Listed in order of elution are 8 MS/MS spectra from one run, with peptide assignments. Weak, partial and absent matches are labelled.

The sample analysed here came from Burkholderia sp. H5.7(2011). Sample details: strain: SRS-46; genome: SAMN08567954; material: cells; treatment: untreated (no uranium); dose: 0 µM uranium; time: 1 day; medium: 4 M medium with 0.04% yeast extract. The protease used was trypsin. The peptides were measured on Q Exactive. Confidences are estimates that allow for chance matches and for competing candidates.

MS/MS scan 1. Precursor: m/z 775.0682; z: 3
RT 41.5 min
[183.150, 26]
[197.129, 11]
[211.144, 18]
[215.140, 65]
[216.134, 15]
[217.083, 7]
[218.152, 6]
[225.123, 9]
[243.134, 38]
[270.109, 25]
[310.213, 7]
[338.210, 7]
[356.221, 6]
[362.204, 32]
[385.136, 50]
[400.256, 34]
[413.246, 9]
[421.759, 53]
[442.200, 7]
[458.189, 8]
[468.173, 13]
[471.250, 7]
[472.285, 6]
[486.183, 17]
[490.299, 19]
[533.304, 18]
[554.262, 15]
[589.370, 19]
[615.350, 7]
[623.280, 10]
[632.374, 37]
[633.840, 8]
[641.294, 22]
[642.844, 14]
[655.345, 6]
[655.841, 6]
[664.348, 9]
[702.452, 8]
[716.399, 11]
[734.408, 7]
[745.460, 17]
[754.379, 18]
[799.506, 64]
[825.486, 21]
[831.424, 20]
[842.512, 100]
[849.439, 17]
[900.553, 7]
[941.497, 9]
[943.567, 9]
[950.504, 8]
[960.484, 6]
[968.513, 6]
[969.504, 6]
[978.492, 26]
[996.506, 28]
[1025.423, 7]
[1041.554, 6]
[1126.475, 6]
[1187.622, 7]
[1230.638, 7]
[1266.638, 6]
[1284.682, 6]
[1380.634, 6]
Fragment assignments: 218.152: y2 +AK, 362.204: y4 +GS, 533.304: y5 +K[Carbamyl], 632.374: y6 +V, 745.460: y7 +I, 842.512: y8 +P, 421.759: y8^2, 943.567: y9 +T, 472.285: y9^2, 1230.638: y12 +GDD, 664.348: y13^2 +P, 243.134: b2 +EL, 356.221: b3 +L, 734.408: b6 +SKY, 849.439: b7 +D, 996.506: b8 +F, 1380.634: b12, 615.350: y6-NH3, 825.486: y8-NH3, 413.246: y8-NH3^2, 1041.554: y10-NH3, 655.345: y13-H2O^2, 655.841: y13-NH3^2, 225.123: b2-H2O, 338.210: b3-H2O, 716.399: b6-H2O, 831.424: b7-H2O, 978.492: b8-H2O, 215.140: a2, 968.513: a8, 183.150: internal PI-CO, 211.144: internal PI, 216.134: internal SK, 217.083: internal DT, 270.109: internal PGD, 310.213: internal PIV, 385.136: internal PGDD, 486.183: internal PGDDT, 554.262: internal KYDF
Candidates, best first:
* ELLSKYDFPGDDTPIVK[Carbamyl]GSAK 90%

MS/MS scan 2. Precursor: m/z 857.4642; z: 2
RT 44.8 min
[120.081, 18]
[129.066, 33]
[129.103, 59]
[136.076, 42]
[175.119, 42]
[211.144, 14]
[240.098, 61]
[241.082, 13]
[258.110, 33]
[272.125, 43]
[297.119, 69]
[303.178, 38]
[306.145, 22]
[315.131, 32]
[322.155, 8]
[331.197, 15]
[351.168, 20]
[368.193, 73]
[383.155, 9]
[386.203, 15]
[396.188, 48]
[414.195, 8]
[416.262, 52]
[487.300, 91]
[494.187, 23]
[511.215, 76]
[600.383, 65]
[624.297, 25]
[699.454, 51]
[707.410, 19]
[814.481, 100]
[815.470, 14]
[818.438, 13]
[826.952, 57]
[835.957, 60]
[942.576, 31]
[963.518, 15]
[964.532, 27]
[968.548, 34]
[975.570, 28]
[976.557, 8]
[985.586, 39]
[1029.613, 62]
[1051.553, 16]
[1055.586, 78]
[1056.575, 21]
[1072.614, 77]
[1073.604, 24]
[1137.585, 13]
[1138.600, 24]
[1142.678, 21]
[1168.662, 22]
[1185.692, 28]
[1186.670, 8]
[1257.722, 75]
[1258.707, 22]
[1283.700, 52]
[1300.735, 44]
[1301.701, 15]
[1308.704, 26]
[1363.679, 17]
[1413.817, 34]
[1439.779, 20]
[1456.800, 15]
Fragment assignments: 175.119: y1 +R, 303.178: y2 +Q, 416.262: y3 +L, 487.300: y4 +A, 600.383: y5 +L, 699.454: y6 +V, 814.481: y7 +D, 985.586: y8 +K[Carbamyl], 1072.614: y9 +S, 1185.692: y10 +L, 1300.735: y11 +D, 258.110: b2 +EQ, 315.131: b3 +G, 414.195: b4 +V, 968.548: y8-NH3, 1055.586: y9-NH3, 1168.662: y10-NH3, 1283.700: y11-NH3, 1439.779: y13-NH3, 240.098: b2-H2O, 241.082: b2-NH3, 297.119: b3-H2O, 396.188: b4-H2O, 511.215: b5-H2O, 624.297: b6-H2O, 386.203: a4, 272.125: internal GVD
Candidates, best first:
* EQGVDLSK[Carbamyl]DVLALQR 90%

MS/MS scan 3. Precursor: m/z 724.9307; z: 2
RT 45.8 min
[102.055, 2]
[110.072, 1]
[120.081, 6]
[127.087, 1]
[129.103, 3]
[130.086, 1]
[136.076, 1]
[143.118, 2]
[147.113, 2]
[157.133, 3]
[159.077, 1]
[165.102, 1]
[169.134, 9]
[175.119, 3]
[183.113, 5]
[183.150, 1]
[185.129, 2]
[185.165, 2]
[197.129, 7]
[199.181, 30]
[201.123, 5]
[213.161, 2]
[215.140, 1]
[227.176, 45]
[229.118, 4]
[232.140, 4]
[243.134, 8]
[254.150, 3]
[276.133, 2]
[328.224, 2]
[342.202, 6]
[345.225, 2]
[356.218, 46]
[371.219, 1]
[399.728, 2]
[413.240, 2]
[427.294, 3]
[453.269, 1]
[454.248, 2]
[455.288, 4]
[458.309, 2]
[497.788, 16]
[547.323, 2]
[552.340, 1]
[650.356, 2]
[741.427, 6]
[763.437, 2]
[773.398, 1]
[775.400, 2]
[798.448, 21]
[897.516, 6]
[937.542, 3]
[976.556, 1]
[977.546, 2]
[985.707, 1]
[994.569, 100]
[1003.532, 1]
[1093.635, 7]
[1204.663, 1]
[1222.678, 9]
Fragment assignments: 175.119: y1 +R, 232.140: y2 +G, 345.225: y3 +I, 458.309: y4 +L, 741.427: y6 +PE[Carbamidomethyl], 371.219: y6^2, 798.448: y7 +G, 399.728: y7^2, 897.516: y8 +V, 994.569: y9 +P, 497.788: y9^2, 1093.635: y10 +V, 547.323: y10^2, 1222.678: y11 +E, 227.176: b2 +IL, 356.218: b3 +E, 455.288: b4 +V, 552.340: b5 +P, 976.556: y9-H2O, 977.546: y9-NH3, 1204.663: y11-H2O, 199.181: a2, 328.224: a3, 427.294: a4, 169.134: internal VP-CO, 197.129: internal VP, 201.123: internal EV-CO, 215.140: internal LE-CO, 229.118: internal EV, 243.134: internal LE, 254.150: internal PVG, 342.202: internal LEV, 413.240: internal E[Carbamidomethyl]LI, 650.356: internal PVGPE[Carbamidomethyl]L, 102.055: imm E
Candidates, best first:
* ILEVPVGPE[Carbamidomethyl]LIGR 75%

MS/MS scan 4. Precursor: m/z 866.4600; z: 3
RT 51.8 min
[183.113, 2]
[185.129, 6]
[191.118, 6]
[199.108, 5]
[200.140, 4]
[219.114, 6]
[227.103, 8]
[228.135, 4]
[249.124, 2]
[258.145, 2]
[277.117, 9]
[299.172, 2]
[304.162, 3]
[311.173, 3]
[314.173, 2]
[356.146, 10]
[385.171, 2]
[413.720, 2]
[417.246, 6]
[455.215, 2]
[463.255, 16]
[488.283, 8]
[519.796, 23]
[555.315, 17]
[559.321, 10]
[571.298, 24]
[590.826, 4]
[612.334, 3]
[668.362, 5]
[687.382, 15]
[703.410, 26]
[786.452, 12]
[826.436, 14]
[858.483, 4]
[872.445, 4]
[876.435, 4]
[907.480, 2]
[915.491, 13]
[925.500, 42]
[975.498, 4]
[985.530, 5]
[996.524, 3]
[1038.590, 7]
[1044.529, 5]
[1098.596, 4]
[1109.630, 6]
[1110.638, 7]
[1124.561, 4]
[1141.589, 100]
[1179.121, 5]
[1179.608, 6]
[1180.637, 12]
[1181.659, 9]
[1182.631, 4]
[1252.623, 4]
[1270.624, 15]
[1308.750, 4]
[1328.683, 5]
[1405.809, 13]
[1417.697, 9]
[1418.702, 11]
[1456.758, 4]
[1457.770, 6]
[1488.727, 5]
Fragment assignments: 304.162: y2 +Q[Deamidated]R, 417.246: y3 +L, 488.283: y4 +A, 559.321: y5 +A, 687.382: y6 +Q, 786.452: y7 +V, 915.491: y8 +E, 1044.529: y9 +E, 1141.589: y10 +P, 571.298: y10^2, 1270.624: y11 +E, 1417.697: y12 +F, 1488.727: y13 +A, 185.129: b2 +AL, 314.173: b3 +E, 826.436: b8, 413.720: b8^2, 925.500: b9 +V, 463.255: b9^2, 1038.590: b10 +L, 519.796: b10^2, 1109.630: b11 +A, 555.315: b11^2, 590.826: b12^2 +A, 1456.758: b14 +FE, 1124.561: y10-NH3, 1252.623: y11-H2O, 907.480: b9-H2O, 191.118: internal AF-CO, 199.108: internal PT, 200.140: internal VQ-CO, 219.114: internal AF, 227.103: internal EP, 228.135: internal VQ, 249.124: internal FE-CO, 258.145: internal EK, 277.117: internal FE, 299.172: internal VQA, 356.146: internal EPE, 385.171: internal PTAD, 455.215: internal PEEV, 1110.638: b11 M+1, 1418.702: y12 M+1, 1457.770: b14 M+1
Candidates, best first:
* ALEKPTADVLAAFEPEEVQAALQ[Deamidated]R 99%

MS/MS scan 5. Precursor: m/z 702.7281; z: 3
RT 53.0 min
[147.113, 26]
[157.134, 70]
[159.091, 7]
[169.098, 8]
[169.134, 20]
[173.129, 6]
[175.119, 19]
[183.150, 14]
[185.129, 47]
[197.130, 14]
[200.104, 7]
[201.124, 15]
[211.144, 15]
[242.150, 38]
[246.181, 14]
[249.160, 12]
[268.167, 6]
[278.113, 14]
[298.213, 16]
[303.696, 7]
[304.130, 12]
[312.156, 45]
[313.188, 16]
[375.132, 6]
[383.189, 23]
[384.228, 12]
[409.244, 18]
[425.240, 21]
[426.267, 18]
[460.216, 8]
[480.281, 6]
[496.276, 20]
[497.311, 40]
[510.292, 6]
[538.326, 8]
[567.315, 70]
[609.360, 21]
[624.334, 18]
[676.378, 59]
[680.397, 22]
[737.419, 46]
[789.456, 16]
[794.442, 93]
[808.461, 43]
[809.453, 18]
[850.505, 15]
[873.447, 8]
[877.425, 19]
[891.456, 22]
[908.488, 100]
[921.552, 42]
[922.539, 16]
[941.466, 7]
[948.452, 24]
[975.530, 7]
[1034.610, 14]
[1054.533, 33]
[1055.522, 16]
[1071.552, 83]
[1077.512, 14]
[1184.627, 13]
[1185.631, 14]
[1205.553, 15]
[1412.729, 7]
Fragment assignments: 147.113: y1 +K, 246.181: y2 +V, 409.244: y3 +Y, 510.292: y4 +T, 567.315: y5 +G, 680.397: y6 +I, 737.419: y7 +G, 794.442: y8 +G, 908.488: y9 +N, 1071.552: y10 +Y, 1184.627: y11 +L, 1412.729: y13 +DL, 185.129: b2 +AI, 298.213: b3 +L, 426.267: b4 +Q, 497.311: b5 +A, 808.461: b8 +PVD, 921.552: b9 +L, 891.456: y9-NH3, 1054.533: y10-NH3, 480.281: b5-NH3, 157.134: a2, 169.098: internal AP, 169.134: internal PV-CO, 197.130: internal PV, 200.104: internal QA, 242.150: internal LQ, 268.167: internal APV, 278.113: internal YN, 312.156: internal PVD, 313.188: internal LQA, 425.240: internal PVDL, 538.326: internal PVDLL, 1185.631: y11 M+1
Candidates, best first:
* AILQAPVDLLYNGGIGTYVK via the M+1 peak 99%

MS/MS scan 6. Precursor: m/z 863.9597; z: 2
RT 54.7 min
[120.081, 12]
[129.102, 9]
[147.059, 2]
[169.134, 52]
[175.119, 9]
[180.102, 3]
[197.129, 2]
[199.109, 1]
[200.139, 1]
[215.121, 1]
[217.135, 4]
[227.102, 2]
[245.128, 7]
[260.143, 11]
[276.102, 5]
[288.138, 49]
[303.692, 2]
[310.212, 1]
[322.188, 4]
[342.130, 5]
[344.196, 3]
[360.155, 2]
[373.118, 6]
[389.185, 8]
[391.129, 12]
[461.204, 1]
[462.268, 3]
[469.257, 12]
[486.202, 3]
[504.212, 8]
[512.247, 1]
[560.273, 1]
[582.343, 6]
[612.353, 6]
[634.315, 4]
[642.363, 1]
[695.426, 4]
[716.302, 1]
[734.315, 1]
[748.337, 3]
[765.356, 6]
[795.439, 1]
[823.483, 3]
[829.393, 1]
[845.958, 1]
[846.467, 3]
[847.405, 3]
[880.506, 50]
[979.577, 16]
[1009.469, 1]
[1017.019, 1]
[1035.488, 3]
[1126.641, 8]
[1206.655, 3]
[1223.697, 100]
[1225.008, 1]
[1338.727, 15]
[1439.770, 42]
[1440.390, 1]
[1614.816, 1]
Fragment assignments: 175.119: y1 +R, 322.188: y2 +F, 469.257: y3 +F, 582.343: y4 +I, 695.426: y5 +L, 823.483: y6 +Q, 880.506: y7 +G, 979.577: y8 +V, 1126.641: y9 +F, 1223.697: y10 +P, 612.353: y10^2, 1338.727: y11 +D, 1439.770: y12 +T, 288.138: b2 +[Carbamyl]-IM, 389.185: b3 +T, 504.212: b4 +D, 748.337: b6 +PF, 847.405: b7 +V, 486.202: b4-H2O, 829.393: b7-H2O, 129.102: a1, 260.143: a2, 217.135: internal PF-CO, 245.128: internal PF, 344.196: internal PFV, 360.155: internal DPF, 461.204: internal TDPF, 642.363: internal PFVGQL, 120.081: imm F
Candidates, best first:
* [Carbamyl]-IMTDPFVGQLIFFR 65%

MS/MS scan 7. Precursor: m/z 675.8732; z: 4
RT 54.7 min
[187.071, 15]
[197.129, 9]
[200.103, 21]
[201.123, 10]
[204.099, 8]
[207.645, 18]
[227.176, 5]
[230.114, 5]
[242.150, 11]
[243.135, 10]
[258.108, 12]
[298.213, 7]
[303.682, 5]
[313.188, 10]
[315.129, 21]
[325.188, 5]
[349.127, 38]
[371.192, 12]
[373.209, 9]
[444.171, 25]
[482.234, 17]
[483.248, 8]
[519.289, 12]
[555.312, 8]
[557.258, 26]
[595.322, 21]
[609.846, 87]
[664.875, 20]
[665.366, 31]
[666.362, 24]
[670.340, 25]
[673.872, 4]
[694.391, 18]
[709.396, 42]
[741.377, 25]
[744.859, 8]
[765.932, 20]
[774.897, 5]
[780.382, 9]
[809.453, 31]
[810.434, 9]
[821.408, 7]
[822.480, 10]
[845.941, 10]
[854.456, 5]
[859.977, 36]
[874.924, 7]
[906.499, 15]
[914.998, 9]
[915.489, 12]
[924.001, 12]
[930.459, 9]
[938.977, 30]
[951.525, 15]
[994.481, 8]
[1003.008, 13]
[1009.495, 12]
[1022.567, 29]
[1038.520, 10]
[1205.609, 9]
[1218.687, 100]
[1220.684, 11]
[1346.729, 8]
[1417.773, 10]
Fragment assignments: none made
Candidates, best first: unidentified

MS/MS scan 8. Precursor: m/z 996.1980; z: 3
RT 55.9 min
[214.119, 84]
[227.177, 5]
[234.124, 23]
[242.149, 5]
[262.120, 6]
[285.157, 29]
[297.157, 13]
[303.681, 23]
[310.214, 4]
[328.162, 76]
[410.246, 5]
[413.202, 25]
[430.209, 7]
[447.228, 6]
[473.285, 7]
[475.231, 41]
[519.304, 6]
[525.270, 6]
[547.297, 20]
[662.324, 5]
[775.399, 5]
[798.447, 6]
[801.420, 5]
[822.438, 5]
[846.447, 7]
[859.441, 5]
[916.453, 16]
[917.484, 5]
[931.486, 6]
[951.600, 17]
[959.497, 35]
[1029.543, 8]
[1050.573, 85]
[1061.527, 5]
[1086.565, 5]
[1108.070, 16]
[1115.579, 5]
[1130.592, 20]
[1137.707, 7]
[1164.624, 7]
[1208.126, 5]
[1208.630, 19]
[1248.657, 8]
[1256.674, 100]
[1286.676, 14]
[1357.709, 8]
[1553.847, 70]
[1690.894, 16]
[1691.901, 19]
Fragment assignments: 473.285: y4, 859.441: y7 +WAE, 916.453: y8 +G, 1029.543: y9 +L, 1130.592: y10 +T, 1286.676: y12 +GV, 1357.709: y13 +A, 1553.847: y15 +PV, 1690.894: y16 +H, 1050.573: y20^2, 1108.070: y21^2 +D, 1164.624: y22^2 +I, 1208.126: y23^2 +S, 1256.674: y24^2 +P, 214.119: b2 +[Carbamyl]-AV, 328.162: b3 +N, 475.231: b4 +F, 1248.657: b24-H2O^2, 234.124: internal NF-CO, 242.149: internal QL, 262.120: internal NF, 297.157: internal PAQ, 413.202: internal PSID, 547.297: internal PAQLH, 1691.901: y16 M+1
Candidates, best first:
* [Carbamyl]-AVNFPSIDPAQLHPVAGVTLGWAEANIR 90%